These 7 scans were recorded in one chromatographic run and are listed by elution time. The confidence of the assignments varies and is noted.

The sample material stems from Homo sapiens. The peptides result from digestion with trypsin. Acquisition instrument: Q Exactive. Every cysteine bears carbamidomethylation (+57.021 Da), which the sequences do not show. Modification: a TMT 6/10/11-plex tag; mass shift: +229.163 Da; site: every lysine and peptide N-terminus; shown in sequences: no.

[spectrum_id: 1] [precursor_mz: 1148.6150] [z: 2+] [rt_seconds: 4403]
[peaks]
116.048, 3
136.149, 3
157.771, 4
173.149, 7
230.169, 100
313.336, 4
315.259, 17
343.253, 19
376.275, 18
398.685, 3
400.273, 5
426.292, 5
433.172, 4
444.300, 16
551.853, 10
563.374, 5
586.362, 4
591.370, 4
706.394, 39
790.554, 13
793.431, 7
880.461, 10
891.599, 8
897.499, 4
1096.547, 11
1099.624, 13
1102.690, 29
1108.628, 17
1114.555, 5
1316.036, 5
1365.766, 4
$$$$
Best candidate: LTFDSSFS[Phospho]PNTGKK
Confidence in the match: firm, 99%
Fragment ions: 230.169 is intact tag | 706.394 is b4 | 1102.690 is y6 | 343.253 is b1 | 376.275 is y1 | 315.259 is a1 | 444.300 is b2 | 1099.624 is precursor-H3PO4^2 | 790.554 is y3 | 1096.547 is b8-H3PO4 | 880.461 is b6 | 891.599 is y4 | 793.431 is b5 | 563.374 is a3 | 426.292 is b2-H2O | 586.362 is y7-H3PO4^2 | 591.370 is b3

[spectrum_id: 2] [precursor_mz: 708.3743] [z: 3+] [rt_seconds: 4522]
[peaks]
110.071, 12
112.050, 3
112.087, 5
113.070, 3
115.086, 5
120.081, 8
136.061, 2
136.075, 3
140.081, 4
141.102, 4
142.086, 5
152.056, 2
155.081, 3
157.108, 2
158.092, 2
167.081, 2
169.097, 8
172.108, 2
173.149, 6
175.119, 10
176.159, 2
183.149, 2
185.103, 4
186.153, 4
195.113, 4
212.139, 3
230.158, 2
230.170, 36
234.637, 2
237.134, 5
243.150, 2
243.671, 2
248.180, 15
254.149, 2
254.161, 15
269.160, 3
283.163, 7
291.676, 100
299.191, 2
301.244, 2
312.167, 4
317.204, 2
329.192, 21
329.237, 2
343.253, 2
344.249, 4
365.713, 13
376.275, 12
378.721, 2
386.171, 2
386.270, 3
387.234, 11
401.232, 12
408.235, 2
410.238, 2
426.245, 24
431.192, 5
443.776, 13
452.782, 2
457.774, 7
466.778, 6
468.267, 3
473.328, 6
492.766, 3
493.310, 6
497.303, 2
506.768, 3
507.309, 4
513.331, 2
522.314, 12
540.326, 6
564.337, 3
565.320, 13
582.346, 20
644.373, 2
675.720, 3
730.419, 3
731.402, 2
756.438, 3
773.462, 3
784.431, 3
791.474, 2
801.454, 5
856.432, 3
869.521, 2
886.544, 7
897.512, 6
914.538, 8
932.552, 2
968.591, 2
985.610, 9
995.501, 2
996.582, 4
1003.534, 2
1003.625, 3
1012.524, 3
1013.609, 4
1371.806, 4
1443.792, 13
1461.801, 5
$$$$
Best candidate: RQFS[Phospho]ALVPAFDPRPGR
Confidence in the match: firm, 99%
Fragment ions: 291.676 is y5^2 | 230.170 is intact tag | 329.192 is y3 | 582.346 is y5 | 254.161 is internal PR | 565.320 is y5-NH3 | 1443.792 is b11-H3PO4 | 365.713 is b4-H3PO4^2 | 401.232 is b5-H3PO4^2 | 175.119 is y1 | 120.081 is immonium F | 914.538 is b6-H3PO4 | 169.097 is internal PA | 283.163 is y5-NH3^2 | 457.774 is b6-H3PO4^2 | 801.454 is b5-H3PO4 | 431.192 is internal PAFD | 112.087 is immonium R-NH3 | 141.102 is internal PA-CO | 312.167 is y3-NH3 | 507.309 is b7-H3PO4^2 | 1013.609 is b7-H3PO4 | 730.419 is b4-H3PO4 | 386.270 is b1 | 468.267 is y4-NH3 | 155.081 is internal PG | 1012.524 is b6 | 675.720 is precursor-H3PO4^3 | 243.150 is y4^2 | 158.092 is y1-NH3 | 157.108 is y1-H2O | 408.235 is internal PRPG | 497.303 is b2-NH3 | 644.373 is b3-NH3 | 234.637 is y4-NH3^2

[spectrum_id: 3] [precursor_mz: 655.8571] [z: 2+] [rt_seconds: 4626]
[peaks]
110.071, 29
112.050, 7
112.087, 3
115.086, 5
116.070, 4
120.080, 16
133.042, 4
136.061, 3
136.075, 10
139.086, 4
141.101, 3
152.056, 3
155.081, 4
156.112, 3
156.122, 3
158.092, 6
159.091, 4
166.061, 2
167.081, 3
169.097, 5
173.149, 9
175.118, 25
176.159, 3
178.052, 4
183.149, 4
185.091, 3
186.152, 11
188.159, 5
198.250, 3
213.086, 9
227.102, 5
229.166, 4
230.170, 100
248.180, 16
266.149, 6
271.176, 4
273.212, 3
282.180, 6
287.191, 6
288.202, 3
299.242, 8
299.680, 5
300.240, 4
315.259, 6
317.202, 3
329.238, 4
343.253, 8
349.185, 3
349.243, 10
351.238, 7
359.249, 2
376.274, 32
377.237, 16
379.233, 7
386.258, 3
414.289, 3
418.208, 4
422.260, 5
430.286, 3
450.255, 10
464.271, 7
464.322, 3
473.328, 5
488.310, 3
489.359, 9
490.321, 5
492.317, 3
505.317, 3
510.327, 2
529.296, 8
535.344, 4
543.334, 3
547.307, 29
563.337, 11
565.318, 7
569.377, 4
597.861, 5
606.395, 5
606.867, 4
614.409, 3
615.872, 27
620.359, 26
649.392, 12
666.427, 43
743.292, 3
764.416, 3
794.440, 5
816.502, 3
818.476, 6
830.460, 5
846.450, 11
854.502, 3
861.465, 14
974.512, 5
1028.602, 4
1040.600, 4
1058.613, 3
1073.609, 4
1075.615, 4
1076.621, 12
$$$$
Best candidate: FST[Phospho]PPAILR
Confidence in the match: firm, 98%
Fragment ions: 230.170 is intact tag | 666.427 is y6 | 547.307 is b3-H3PO4 | 175.118 is y1 | 377.237 is b1 | 120.080 is immonium F | 349.243 is a1 | 379.233 is internal PPAI | 464.271 is b2 | 158.092 is y1-NH3 | 282.180 is internal PAI | 266.149 is internal PPA | 271.176 is y2-NH3 | 569.377 is y5 | 606.867 is precursor-H3PO4^2 | 492.317 is internal PPAIL | 112.087 is immonium R-NH3 | 288.202 is y2

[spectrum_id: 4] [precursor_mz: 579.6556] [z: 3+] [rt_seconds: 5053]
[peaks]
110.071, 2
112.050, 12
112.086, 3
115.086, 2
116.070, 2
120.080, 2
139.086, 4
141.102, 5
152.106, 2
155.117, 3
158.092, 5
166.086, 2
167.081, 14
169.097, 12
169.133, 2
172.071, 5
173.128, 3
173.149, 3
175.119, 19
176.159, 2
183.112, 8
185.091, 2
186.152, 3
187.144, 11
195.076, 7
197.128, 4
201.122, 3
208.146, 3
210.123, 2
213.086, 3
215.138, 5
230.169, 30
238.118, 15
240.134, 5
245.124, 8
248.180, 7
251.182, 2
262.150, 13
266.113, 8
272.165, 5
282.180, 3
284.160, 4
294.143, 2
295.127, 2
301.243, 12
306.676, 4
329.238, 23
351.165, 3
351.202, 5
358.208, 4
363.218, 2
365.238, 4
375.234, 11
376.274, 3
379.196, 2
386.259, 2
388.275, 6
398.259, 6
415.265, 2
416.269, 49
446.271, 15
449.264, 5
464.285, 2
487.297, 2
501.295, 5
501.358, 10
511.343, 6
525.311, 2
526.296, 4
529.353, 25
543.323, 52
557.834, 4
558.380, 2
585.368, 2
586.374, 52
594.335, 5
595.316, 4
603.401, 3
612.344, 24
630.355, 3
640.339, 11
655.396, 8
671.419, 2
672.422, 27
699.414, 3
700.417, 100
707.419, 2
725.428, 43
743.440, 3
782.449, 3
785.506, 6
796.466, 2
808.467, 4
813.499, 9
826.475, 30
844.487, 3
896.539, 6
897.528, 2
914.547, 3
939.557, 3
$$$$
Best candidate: VSIGNITLS[Phospho]PAISR
Confidence in the match: firm, 99%
Fragment ions: 700.417 is b5 | 586.374 is b4 | 543.323 is y5 | 416.269 is b2 | 725.428 is y7-H3PO4 | 826.475 is y8-H3PO4 | 230.169 is intact tag | 672.422 is a5 | 529.353 is b3 | 612.344 is y6-H3PO4 | 329.238 is b1 | 175.119 is y1 | 446.271 is y4 | 262.150 is y2 | 301.243 is a1 | 169.097 is internal PA | 375.234 is y3 | 187.144 is internal IT-CO | 501.358 is a3 | 813.499 is b6 | 245.124 is y2-NH3 | 183.112 is internal SI-H2O | 785.506 is a6 | 896.539 is b7-H2O | 388.275 is a2 | 511.343 is b3-H2O | 398.259 is b2-H2O | 172.071 is internal GN | 272.165 is y5^2 | 158.092 is y1-NH3 | 141.102 is internal PA-CO | 215.138 is internal IT | 306.676 is y6-H3PO4^2 | 358.208 is y3-NH3 | 526.296 is y5-NH3 | 197.128 is internal IT-H2O | 282.180 is internal PAI | 939.557 is y9-H3PO4 | 201.122 is internal SI | 173.128 is internal SI-CO | 112.086 is immonium R-NH3 | 914.547 is b7 | 525.311 is y5-H2O | 558.380 is a4 | 363.218 is y7-H3PO4^2 | 897.528 is b7-NH3

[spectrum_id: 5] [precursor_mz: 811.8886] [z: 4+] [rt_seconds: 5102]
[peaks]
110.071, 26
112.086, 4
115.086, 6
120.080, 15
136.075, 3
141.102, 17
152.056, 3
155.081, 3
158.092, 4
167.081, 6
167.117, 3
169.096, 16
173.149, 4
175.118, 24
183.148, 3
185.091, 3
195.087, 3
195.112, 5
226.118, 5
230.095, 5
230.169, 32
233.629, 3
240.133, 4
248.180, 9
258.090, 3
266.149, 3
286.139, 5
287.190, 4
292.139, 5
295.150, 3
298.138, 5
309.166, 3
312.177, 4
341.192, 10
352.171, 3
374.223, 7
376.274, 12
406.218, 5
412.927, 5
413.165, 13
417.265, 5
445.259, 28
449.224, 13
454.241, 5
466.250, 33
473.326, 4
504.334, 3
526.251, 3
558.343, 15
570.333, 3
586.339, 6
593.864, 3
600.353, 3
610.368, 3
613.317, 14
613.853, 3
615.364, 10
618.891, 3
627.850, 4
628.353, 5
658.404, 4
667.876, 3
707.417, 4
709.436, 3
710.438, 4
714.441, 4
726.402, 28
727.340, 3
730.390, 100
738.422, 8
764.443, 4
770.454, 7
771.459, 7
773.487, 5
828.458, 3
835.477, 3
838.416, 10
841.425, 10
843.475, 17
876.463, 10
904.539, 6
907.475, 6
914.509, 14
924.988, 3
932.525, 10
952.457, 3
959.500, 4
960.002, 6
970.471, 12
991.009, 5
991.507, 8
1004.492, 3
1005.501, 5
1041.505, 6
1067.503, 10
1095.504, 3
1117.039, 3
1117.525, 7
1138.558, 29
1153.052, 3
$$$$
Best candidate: GSALGDLAPSRPPSFS[Phospho]PCPAEDLFPGHR
Confidence in the match: fair, 75%
Lower-ranked matches: GSALGDLAPSRPPS[Phospho]FSPCPAEDLFPGHR (speculative, 20%)
Fragment ions (first sequence): 730.390 is b6 | 466.250 is y4 | 230.169 is intact tag | 1138.558 is y10 | 726.402 is y6 | 445.259 is b3 | 110.071 is immonium H | 175.118 is y1 | 843.475 is b7 | 141.102 is internal AP-CO | 169.096 is internal AP | 558.343 is b4 | 120.080 is immonium F | 613.317 is y5 | 914.509 is b8 | 413.165 is internal PAED | 449.224 is y4-NH3 | 970.471 is y8 | 841.425 is y7 | 341.192 is internal PSR | 615.364 is b5 | 876.463 is b16-H3PO4^2 | 374.223 is b2 | 167.081 is internal PS-H2O | 1041.505 is y9 | 292.139 is internal PGH | 298.138 is internal PAE | 230.095 is internal PC-CO | 417.265 is a3 | 195.112 is internal PP | 286.139 is internal LGD | 628.353 is b11^2 M+1 | 627.850 is b11^2 | 112.086 is immonium R-NH3 | 287.190 is b1 | 158.092 is y1-NH3 | 312.177 is y2 | 258.090 is internal PC | 233.629 is y4^2 | 167.117 is internal PP-CO | 952.457 is y8-H2O | 1117.039 is y20-H3PO4^2 | 155.081 is internal PG | 352.171 is y3-NH3 | 295.150 is y2-NH3 | 526.251 is internal PAEDL | 185.091 is internal PS | 195.087 is internal GH | 924.988 is b17-H3PO4^2

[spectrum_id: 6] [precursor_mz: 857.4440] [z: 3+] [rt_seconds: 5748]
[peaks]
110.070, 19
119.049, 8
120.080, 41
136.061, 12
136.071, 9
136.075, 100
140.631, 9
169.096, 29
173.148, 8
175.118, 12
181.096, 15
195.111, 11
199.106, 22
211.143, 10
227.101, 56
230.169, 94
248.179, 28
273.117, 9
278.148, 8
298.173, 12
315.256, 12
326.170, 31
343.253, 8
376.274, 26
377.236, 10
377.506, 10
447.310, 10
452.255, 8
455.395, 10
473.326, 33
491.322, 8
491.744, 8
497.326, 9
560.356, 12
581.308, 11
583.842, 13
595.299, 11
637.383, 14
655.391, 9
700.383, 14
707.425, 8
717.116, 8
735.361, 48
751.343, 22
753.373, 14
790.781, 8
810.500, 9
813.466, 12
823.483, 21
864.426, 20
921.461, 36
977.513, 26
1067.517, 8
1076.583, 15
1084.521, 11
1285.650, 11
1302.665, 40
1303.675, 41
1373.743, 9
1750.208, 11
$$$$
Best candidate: S[Phospho]VVGTPAYLAPEVLLNQGYNR
Confidence in the match: firm, 98%
Fragment ions: 136.075 is immonium Y | 230.169 is intact tag | 735.361 is b5-H2O | 1303.675 is y11 M+1 | 1302.665 is y11 | 921.461 is b7 | 326.170 is internal PEV | 977.513 is y8 | 751.343 is y6 | 823.483 is b7-H3PO4 | 864.426 is y7 | 1076.583 is y9 | 753.373 is b5 | 175.118 is y1 | 595.299 is b3 | 1285.650 is y11-NH3 | 1084.521 is b8 | 655.391 is b5-H3PO4 | 497.326 is b3-H3PO4

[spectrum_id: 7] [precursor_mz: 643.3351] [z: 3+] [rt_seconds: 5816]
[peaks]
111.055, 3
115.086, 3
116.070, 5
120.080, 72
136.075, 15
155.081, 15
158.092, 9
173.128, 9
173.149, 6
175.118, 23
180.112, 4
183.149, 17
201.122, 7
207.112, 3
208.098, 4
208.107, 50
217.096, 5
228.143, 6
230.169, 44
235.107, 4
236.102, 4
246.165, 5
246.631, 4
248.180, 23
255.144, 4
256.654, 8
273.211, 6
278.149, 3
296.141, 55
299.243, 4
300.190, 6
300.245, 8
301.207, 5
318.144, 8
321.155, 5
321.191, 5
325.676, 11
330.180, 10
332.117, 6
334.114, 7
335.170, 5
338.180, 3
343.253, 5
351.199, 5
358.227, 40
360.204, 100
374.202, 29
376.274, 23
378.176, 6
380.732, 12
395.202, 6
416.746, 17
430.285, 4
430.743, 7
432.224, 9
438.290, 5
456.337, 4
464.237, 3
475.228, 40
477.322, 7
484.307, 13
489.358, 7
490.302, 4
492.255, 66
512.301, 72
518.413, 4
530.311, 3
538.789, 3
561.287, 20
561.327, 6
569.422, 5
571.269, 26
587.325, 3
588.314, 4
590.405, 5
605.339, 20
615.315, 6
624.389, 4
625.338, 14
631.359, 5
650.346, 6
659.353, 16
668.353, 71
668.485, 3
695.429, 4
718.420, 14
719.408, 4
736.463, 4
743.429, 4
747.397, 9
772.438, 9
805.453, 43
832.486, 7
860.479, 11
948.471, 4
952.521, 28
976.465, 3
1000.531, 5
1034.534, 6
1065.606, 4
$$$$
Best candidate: AGPGSS[Phospho]PLFSLLPGYR
Confidence in the match: fair, 70%
Lower-ranked matches: AGPGS[Phospho]SPLFSLLPGYR (speculative, 25%)
Fragment ions (first sequence): 120.080 is immonium F | 512.301 is b4 | 668.353 is b6-H3PO4 | 492.255 is y4 | 230.169 is intact tag | 805.453 is y7 | 475.228 is y4-NH3 | 358.227 is b2 | 952.521 is y8 | 175.118 is y1 | 605.339 is y5 | 155.081 is internal GP | 136.075 is immonium Y | 718.420 is y6 | 484.307 is a4 | 173.128 is internal SL-CO | 158.092 is y1-NH3 | 318.144 is internal PGY | 201.122 is internal SL | 378.176 is y3-NH3 | 273.211 is a1 | 395.202 is y3 | 301.207 is b1 | 321.155 is y2-NH3 | 351.199 is y6-NH3^2 | 217.096 is internal FS-H2O | 1065.606 is y9 | 246.631 is y4^2 | 948.471 is a8 | 588.314 is y5-NH3 | 235.107 is internal FS | 207.112 is internal FS-CO | 976.465 is b8 | 338.180 is y2